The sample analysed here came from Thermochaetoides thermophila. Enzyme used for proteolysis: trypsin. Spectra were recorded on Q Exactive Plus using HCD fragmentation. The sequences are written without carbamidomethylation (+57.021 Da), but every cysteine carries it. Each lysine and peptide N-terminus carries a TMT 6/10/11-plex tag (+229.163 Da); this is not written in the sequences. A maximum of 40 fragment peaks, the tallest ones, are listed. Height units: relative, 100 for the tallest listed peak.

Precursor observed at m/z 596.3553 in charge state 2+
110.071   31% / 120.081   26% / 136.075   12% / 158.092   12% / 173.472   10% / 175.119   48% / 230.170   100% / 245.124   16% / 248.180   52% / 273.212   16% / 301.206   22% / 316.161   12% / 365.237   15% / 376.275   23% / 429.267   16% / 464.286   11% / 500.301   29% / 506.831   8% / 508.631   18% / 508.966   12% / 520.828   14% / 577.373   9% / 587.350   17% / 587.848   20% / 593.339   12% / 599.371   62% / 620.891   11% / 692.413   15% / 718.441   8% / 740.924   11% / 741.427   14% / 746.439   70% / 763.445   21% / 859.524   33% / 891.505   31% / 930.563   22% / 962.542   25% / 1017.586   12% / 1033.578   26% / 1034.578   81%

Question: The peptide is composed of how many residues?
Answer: 9 residues in total.

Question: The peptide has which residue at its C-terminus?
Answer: R (arginine).

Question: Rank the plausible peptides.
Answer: AQAVFLASR 99%

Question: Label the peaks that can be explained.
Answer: immonium F = 120.08; y1-NH3 = 158.09; y1 = 175.12; tag ion = 230.17; y2-NH3 = 245.12; a1 = 273.21; b1 = 301.21; y3-NH3 = 316.16; b2 = 429.27; b3 = 500.30; p-H2O++ = 587.35; p-NH3++ = 587.85; y5 = 593.34; b4 = 599.37; y6 = 692.41; a5 = 718.44; b5 = 746.44; y7 = 763.45; b6 = 859.52; y8 = 891.51; b7 = 930.56; b8 = 1017.59

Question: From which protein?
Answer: Alpha/beta hydrolase fold-3 domain-containing protein (CTHT_0018570, G0S2V0, Chaetomium thermophilum), residues 110 to 118.

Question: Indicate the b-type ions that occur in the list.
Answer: b1, b2, b3, b4, b5, b6, b7 and b8.